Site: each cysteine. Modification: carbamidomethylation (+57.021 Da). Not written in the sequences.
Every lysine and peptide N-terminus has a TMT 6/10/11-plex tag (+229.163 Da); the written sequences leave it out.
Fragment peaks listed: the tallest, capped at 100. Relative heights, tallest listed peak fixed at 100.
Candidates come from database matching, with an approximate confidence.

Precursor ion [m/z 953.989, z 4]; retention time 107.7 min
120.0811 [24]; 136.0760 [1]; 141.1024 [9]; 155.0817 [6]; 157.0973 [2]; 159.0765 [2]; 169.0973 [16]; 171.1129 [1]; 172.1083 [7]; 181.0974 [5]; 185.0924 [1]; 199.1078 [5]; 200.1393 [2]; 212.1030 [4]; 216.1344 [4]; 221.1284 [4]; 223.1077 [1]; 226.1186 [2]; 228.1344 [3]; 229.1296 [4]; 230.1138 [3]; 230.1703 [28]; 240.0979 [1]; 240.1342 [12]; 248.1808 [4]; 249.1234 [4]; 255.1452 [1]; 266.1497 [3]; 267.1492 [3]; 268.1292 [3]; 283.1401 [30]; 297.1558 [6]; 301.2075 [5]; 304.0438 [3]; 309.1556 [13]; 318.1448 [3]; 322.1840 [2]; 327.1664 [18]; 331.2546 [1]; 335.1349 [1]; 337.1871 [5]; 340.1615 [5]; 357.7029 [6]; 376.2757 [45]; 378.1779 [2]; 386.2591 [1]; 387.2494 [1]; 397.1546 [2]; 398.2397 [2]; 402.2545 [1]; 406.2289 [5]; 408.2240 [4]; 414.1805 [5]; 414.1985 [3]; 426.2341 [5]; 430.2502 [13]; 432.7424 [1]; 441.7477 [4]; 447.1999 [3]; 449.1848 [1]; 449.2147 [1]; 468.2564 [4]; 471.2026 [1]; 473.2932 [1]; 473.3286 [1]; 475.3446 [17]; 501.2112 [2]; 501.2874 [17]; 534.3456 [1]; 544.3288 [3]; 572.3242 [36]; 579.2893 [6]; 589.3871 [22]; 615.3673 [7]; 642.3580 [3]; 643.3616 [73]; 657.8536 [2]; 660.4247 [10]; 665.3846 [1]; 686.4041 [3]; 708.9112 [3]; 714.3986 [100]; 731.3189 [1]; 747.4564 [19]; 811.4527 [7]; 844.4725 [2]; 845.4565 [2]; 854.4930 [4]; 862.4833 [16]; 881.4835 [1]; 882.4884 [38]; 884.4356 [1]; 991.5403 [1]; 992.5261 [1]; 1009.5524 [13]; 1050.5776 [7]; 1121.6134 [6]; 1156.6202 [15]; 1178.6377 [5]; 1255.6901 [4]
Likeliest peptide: AEAAAAPAPAAGPGQMSFTFASPTQVFFDSANVK
Probability: 99%
Alternatives: none
Elemental formula: C167[13C]8H264N40[15N]2O51S
Calculated monoisotopic mass: 3811.9285 Da
Bond coverage: 20 of 33
Protein's organism: Mus musculus
Observed mass: 3811.927 Da
Specificity: one end was not made by the enzyme
Order taken from the database: P9-A10, P13-Q25
Fragment annotation:
| m/z | ion |
|---|---|
| 714.3986 | b6 |
| 643.3616 | b5 |
| 376.2757 | y1 |
| 882.4884 | b8 |
| 572.3242 | b4 |
| 283.1401 | PGQ internal |
| 230.1703 | intact tag |
| 120.0811 | imm(F) |
| 589.3871 | y3 |
| 747.4564 | y5 |
| 327.1664 | PTQ internal |
| 501.2874 | b3 |
| 475.3446 | y2 |
| 169.0973 | AP internal |
| 862.4833 | y6 |
| 1156.6202 | y8 |
| 430.2502 | b2 |
| 1009.5524 | y7 |
| 309.1556 | PTQ-H2O internal |
| 240.1342 | AAP internal |
| 660.4247 | y4 |
| 141.1024 | AP-CO internal |
| 615.3673 | a5 |
| 811.4527 | b7 |
| 1050.5776 | b10 |
| 1121.6134 | b11 |
| 297.1558 | PAAG internal |
| 155.0817 | GP internal |
| 426.2341 | PTQV internal |
| 340.1615 | GPGQ internal |
| 337.1871 | APAP internal |
| 301.2075 | b1 |
| 1178.6377 | b12 |
| 181.0974 | PT-H2O internal |
| 199.1078 | PT internal |
| 414.1805 | PGQM internal |
| 249.1234 | FT internal |
| 1255.6901 | y9 |
| 854.4930 | a8 |
| 408.2240 | PAPAA internal |
| 221.1284 | FT-CO internal |
| 212.1030 | GPG internal |
| 686.4041 | a6 |
| 228.1344 | QV internal |
| 414.1985 | SPTQ internal |
| 230.1138 | TQ internal |
| 544.3288 | a4 |
| 266.1497 | PAP internal |
| 845.4565 | y6-NH3 |
| 844.4725 | y6-H2O |
| 226.1186 | AGP internal |
| 159.0765 | AS internal |
| 157.0973 | SP-CO internal |
| 200.1393 | QV-CO internal |
| 501.2112 | PGQMS internal |
| 991.5403 | y7-H2O |
| 402.2545 | a2 |
| 185.0924 | SP internal |
| 171.1129 | PT-CO internal |
| 473.2932 | a3 |
| 992.5261 | y7-NH3 |

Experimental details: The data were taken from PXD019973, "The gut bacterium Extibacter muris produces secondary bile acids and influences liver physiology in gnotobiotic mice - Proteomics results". Organism of origin: Mus musculus. The sample: material: liver. The sample was digested using trypsin. Analysis was carried out on Q Exactive HF.